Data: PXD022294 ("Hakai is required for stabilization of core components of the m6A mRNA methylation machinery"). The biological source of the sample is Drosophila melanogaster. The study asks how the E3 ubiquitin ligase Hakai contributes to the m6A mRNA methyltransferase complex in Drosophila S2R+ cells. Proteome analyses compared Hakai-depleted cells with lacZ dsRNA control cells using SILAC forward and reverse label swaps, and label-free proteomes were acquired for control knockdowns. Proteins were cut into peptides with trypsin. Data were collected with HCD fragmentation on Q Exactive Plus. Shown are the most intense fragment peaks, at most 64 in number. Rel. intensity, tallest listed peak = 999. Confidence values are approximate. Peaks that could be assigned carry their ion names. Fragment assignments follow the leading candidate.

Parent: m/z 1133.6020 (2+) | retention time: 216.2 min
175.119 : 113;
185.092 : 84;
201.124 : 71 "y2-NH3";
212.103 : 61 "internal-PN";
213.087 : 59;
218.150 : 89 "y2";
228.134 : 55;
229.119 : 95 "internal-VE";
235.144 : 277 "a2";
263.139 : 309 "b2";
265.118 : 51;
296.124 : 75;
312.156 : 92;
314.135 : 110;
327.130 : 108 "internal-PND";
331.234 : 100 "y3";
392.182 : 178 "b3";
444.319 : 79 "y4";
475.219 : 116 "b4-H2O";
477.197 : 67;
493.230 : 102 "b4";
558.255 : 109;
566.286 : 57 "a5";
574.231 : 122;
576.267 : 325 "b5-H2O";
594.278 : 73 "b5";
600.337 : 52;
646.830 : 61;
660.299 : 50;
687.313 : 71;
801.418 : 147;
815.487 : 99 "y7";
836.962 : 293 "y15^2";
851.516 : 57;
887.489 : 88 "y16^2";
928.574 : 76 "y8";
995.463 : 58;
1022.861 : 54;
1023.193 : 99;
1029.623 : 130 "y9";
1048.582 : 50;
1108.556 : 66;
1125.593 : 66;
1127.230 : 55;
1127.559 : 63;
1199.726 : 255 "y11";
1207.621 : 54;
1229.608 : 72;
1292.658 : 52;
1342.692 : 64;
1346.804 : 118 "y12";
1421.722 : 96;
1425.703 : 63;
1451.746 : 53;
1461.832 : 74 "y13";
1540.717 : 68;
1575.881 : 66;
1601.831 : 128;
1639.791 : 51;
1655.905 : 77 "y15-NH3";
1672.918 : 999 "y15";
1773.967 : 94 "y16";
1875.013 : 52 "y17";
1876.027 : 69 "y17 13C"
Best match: YVETTPNDFGLTIEEILLAK
Match confidence: 0.90
Chemical formula: C104H164N22O34; Precursor mass error: +5.0 ppm; Intensity explained: 63%; Bond coverage: 13 of 19; From protein: Protein KRI1 homolog (CG5645, Q9VTU0); Taxon: Drosophila melanogaster; Residues the ladder does not order: Y1-V2, P6-N7, G10-L11, E14-I16, A19-K20